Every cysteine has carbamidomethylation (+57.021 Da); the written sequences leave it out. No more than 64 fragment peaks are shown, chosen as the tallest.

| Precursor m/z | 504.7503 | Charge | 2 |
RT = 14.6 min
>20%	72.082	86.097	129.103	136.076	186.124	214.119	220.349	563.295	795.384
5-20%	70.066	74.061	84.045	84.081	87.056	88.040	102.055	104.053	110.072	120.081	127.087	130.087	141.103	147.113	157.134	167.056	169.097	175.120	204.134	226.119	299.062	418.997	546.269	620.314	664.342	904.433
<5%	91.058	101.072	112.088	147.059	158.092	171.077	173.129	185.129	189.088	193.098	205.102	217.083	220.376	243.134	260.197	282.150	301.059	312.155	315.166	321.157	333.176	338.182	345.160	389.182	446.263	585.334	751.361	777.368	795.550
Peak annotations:
175.12,y1
338.18,y2
563.30,y4
282.15,y4^2+
664.34,y5
795.38,y6
214.12,b2
345.16,b3
158.09,y1-NH3
321.16,y2-NH3
546.27,y4-NH3
777.37,y6-H2O
87.06,a1
186.12,a2
226.12,int PQ
389.18,int PQY
70.07,Imm-P
72.08,Imm-V
74.06,Imm-T
84.05,Imm-Q-NH3
101.07,Imm-Q
104.05,Imm-M
112.09,Imm-R-NH3
136.08,Imm-Y
Leading candidate: NVMTPQYR (99%)
Mods: none | Formula: C43H69N13O13S | Error: +0.2 ppm | Matched intensity: 54% | Bond coverage: 5 of 7 | Observed mass: 1007.486 Da

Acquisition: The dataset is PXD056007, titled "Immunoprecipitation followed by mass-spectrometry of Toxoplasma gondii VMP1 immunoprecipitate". Taxon: Toxoplasma gondii RH. Conditions of this sample: strain: RH TIR1; material: tachyzoites grown in human foreskin fibroblasts; genotype: VMP1 auxin-inducible degron, HA-tagged; treatment: no auxin (IAA); time: 48 h post-infection; extract: anti-HA immunoprecipitate. The protease here was trypsin. Measured on Q Exactive HF (HCD).